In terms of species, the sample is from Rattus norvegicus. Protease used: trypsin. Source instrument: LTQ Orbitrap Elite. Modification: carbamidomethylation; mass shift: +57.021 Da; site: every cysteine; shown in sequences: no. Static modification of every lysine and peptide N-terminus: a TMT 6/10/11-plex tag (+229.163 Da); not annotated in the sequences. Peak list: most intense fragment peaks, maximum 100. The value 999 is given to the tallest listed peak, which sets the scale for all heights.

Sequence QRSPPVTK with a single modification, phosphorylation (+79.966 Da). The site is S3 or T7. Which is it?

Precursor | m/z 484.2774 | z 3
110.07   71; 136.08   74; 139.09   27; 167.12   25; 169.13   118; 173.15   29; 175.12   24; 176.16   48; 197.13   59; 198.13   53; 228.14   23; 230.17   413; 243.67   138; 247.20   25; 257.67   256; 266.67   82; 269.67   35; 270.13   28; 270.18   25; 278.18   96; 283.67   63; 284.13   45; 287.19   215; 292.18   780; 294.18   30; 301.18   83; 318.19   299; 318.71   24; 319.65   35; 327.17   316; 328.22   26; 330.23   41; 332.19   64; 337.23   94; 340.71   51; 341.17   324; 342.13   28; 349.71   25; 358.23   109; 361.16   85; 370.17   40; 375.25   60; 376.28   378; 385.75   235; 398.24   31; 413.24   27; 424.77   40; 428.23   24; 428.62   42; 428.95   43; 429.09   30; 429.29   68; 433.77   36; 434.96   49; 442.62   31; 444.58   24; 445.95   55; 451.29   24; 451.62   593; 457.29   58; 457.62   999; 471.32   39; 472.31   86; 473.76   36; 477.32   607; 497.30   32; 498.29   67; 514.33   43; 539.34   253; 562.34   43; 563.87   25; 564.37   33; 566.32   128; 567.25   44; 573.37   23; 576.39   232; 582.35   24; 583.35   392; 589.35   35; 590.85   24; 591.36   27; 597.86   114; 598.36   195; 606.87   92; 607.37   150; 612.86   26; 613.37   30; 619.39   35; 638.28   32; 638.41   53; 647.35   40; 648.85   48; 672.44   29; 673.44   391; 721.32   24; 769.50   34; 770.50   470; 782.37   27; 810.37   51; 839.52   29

The ions y(2) at 477.32, y(4) at 673.44 and y(5) at 770.50 fit S3 and not T7. S3 bears the modification, and the peptide is QRS[Phospho]PPVTK.

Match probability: 99%
Marked peaks:
m/z 169.13: PV-CO internal
m/z 197.13: PV internal
m/z 230.17: tag ion
m/z 257.67: b(2) 2+
m/z 292.18: b(3)-H3PO4 2+
m/z 294.18: PPV internal
m/z 328.22: y(4)-H2O 2+
m/z 330.23: a(1)
m/z 337.23: y(4) 2+
m/z 340.71: b(4)-H3PO4 2+
m/z 341.17: b(3) 2+
m/z 358.23: b(1)
m/z 376.28: y(1)
m/z 385.75: y(5) 2+
m/z 451.62: parent-H3PO4 3+
m/z 477.32: y(2)
m/z 497.30: b(2)-NH3
m/z 514.33: b(2)
m/z 576.39: y(3)
m/z 583.35: b(3)-H3PO4
m/z 673.44: y(4)
m/z 770.50: y(5)
m/z 839.52: y(6)-H3PO4